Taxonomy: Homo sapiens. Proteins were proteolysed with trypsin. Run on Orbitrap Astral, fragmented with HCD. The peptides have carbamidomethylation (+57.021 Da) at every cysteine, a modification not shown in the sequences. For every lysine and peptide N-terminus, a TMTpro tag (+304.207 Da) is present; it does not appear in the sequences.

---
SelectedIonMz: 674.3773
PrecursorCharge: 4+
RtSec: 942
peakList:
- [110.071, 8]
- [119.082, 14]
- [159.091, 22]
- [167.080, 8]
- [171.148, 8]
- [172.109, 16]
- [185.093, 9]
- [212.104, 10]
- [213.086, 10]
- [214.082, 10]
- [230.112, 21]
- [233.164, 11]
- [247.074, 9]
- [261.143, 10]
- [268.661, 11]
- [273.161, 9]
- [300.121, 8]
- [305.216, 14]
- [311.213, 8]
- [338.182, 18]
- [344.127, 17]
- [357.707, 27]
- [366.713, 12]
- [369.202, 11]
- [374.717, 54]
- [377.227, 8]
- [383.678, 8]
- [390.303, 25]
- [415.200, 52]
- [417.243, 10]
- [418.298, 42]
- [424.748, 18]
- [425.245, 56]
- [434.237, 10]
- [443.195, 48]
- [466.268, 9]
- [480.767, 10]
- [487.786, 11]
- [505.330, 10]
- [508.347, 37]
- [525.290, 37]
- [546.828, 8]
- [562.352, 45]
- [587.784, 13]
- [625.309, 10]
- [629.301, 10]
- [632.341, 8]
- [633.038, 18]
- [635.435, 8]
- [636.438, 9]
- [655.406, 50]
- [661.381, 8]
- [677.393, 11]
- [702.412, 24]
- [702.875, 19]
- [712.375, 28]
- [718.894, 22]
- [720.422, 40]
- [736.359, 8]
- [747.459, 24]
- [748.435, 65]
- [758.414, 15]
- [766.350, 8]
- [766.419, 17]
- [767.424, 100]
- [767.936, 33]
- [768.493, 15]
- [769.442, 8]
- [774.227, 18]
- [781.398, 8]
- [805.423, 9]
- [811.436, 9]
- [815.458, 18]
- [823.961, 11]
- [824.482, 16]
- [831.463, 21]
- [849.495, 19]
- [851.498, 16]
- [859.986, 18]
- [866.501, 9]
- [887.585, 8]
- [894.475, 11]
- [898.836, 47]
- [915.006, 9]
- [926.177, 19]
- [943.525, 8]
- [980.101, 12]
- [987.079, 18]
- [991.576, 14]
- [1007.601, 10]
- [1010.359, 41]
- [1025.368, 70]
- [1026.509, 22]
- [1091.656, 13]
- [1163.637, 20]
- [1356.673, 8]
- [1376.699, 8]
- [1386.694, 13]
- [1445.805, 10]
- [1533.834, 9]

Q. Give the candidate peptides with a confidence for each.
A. ISGWTQALPDMVVSHLFGK
ID confidence: 99%

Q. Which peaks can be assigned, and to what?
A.
- y2, 508.347
- y3, 655.406
- y4, 768.493
- y7, 1091.656
- y9²⁺, 661.381
- y10²⁺, 718.894
- y11, 1533.834
- y11²⁺, 767.424
- y12²⁺, 823.961
- b1, 418.298
- b2, 505.330
- b3, 562.352
- b4, 748.435
- b5, 849.495
- y6-H2O²⁺, 487.786
- y11-H2O²⁺, 758.414
- y12-NH3²⁺, 815.458
- y14-NH3²⁺, 915.006
- b5-H2O, 831.463
- a1, 390.303
- parent³⁺, 898.836
- int. SHL, 338.182
- int. PDM, 344.127
- int. PDMV, 443.195
- immonium H, 110.071
- immonium W, 159.091
- intact tag, 305.216

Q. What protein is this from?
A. Protein NDRG1 (NDRG1, Q92597), residues 180 to 198.

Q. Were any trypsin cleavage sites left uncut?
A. Count: 0.